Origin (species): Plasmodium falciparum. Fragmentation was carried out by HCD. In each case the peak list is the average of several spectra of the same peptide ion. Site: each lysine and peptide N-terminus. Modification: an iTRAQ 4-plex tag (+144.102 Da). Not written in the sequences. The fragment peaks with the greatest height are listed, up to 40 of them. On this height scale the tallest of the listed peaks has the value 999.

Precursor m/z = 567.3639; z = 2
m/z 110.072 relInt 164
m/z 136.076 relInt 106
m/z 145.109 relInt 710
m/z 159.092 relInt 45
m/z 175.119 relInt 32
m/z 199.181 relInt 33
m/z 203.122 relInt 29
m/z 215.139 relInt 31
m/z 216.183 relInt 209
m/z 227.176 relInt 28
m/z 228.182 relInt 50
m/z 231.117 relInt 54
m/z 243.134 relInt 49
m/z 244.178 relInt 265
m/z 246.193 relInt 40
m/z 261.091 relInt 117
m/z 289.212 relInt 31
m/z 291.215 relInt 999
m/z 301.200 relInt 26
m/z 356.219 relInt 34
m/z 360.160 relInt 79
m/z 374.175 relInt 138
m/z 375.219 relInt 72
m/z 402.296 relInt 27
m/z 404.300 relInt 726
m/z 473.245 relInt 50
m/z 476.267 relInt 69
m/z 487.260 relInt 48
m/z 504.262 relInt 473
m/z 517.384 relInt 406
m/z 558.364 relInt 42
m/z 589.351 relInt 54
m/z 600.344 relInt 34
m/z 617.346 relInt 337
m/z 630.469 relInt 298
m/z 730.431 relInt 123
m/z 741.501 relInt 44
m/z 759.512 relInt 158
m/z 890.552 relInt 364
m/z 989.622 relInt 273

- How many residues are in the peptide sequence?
  A total of 7 residues.

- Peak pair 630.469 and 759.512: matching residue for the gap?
  Observed difference: 129.043. Matching residue: glutamate (E). Residue mass: 129.043.

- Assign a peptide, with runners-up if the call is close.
    VMELLLK (99%)

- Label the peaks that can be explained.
  145.109 -> cleaved tag, 199.181 -> LL-CO internal, 215.139 -> EL-CO internal, 216.183 -> a1, 227.176 -> LL internal, 243.134 -> EL internal, 244.178 -> b1, 261.091 -> ME internal, 291.215 -> y1, 356.219 -> ELL internal, 374.175 -> MEL internal, 375.219 -> b2, 404.300 -> y2, 476.267 -> a3, 487.260 -> MELL internal, 504.262 -> b3, 517.384 -> y3, 558.364 -> p-H2O++, 589.351 -> a4, 617.346 -> b4, 630.469 -> y4, 730.431 -> b5, 741.501 -> y5-H2O, 759.512 -> y5, 890.552 -> y6

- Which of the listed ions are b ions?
  b1, b2, b3, b4 and b5.

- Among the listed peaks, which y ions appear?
  y1, y2, y3, y4, y5 and y6.

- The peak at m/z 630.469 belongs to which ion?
  m/z 630.469 corresponds to y4, i.e. the last 4 residues (LLLK), charge 1+.